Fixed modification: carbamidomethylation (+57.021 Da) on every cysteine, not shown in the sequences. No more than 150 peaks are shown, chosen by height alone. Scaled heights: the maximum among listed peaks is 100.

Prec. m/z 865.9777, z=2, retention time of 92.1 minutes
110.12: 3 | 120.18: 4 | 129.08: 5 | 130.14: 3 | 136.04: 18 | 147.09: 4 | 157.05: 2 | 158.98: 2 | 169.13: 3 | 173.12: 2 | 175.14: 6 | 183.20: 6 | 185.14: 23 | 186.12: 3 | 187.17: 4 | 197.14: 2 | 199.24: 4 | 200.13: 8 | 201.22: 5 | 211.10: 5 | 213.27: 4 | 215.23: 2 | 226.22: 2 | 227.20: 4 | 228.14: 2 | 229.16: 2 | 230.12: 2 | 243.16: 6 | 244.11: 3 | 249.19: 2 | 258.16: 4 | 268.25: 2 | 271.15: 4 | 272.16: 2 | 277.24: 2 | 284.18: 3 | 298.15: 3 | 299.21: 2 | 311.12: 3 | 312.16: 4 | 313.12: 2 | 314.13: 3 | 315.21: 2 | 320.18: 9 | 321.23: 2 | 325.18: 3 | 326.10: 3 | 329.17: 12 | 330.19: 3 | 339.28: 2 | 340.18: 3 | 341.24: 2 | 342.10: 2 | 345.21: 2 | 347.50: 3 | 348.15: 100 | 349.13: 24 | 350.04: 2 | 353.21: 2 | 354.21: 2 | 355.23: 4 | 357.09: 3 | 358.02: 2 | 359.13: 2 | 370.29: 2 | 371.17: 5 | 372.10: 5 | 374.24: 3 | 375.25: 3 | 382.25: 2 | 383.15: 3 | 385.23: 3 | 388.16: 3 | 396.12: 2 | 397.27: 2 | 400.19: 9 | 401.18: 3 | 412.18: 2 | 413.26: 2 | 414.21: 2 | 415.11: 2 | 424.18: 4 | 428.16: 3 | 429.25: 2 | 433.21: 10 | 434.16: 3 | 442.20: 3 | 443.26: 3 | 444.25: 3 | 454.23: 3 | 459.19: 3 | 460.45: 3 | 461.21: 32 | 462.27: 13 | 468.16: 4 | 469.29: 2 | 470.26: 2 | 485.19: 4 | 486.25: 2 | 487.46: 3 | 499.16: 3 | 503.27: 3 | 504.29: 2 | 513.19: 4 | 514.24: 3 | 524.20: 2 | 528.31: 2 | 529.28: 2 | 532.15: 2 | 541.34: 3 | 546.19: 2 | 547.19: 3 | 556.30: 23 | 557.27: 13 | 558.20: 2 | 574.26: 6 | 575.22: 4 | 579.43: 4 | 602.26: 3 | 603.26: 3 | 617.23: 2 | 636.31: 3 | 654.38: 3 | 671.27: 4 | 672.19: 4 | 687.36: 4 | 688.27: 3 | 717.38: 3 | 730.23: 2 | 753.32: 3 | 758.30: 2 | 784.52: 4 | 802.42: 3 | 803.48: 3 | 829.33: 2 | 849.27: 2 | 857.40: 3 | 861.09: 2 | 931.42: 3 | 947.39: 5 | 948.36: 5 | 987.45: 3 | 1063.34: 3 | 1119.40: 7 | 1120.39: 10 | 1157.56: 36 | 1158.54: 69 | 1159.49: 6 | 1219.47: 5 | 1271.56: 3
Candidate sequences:
* (+26)-TGYLIPIYLDGVAPGR (85%)
Calculated mass: 1729.9403 Da
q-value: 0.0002
Species: Salmonella phage
Observed mass: 1729.941 Da
Order not shown by the fragments: T1-G2, P6-V12, P14-G15
Fragment annotation: 348.15 = b3+; 1158.54 = b10-NH3+; 1157.56 = y11+; 461.21 = b4+; 185.14 = b2+; 556.30 = y6+ or b5-H2O+; 136.04 = immonium Y; 462.27 = b4+ M+1; 329.17 = y3+; 433.21 = a4+; 320.18 = a3+; 400.19 = y4+; 1159.49 = b10-NH3+ M+1; 574.26 = b5+; 175.14 = y1+; 312.16 = y3-NH3+; 401.18 = y4+ M+1; 443.26 = b4-H2O+; 383.15 = y4-NH3+; 311.12 = y3-H2O+

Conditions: Species of origin: Salmonella phage SPN3US. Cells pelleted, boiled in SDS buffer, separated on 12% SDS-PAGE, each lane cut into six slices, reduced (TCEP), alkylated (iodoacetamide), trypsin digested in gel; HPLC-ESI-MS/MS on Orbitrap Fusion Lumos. Experimental condition: material: cells; medium: M9CA medium with glucose. Protease for the digest: trypsin. Instrument of acquisition: Orbitrap Fusion Lumos. Fragments were measured at unit resolution, so match them within 0.5 m/z.